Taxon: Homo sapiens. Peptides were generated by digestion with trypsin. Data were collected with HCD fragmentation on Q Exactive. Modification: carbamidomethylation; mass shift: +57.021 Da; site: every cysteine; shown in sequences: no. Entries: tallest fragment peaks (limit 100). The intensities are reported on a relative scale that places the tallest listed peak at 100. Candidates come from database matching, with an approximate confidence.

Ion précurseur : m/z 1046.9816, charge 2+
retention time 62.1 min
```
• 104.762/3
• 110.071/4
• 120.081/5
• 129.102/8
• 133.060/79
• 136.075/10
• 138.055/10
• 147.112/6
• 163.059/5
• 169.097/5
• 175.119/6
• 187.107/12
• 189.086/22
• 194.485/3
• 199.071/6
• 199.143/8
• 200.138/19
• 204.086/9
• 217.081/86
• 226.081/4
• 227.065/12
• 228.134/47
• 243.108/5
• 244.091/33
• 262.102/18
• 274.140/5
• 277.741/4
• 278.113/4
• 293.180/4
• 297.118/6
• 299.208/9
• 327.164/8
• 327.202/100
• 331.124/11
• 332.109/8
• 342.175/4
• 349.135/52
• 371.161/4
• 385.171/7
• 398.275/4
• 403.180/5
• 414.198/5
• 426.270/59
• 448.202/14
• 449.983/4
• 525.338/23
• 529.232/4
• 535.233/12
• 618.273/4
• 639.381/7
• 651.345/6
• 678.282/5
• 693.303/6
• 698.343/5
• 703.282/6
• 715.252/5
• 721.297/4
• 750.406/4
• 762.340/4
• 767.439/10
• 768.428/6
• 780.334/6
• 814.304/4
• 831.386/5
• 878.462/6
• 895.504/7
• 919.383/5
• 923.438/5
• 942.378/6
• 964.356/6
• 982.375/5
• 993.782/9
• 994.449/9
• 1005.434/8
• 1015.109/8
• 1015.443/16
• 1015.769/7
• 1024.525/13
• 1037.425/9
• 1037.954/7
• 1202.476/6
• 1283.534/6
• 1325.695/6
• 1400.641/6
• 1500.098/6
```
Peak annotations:
133.060: y1
169.097: int. SV-H2O
187.107: int. SV
189.086: int. TS
199.071: int. ES-H2O
199.143: int. VV
200.138: a2
217.081: int. ES
228.134: b2
243.108: int. NQ
244.091: y2-H2O
262.102: y2
274.140: int. SVS
299.208: a3
327.202: b3
331.124: y3-H2O
332.109: y3-NH3
342.175: int. VNQ
349.135: y3
398.275: a4
403.180: int. SVSE
426.270: b4
448.202: y4
525.338: b5
535.233: y5
618.273: y6-H2O
639.381: b6
693.303: y7
750.406: b7-NH3
767.439: b7
780.334: y8
878.462: b8-NH3
895.504: b8
Top candidate: NLVVVNQQESSDSGTSVSEN
Est. probability: 0.99
Modifications: none | Molecular formula: C83H137N25O38 | Monoisotopic mass: 2091.9556 Da | Precursor error: -3.3 ppm | Share of listed intensity explained: 68% | Backbone bonds with an ion: 14 of 19 | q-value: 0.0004 | Protein match: E3 ubiquitin-protein ligase Mdm2 (MDM2, Q00987) | Species: Homo sapiens | Precursor neutral mass: 2091.949 Da | Termini: one end was not made by the enzyme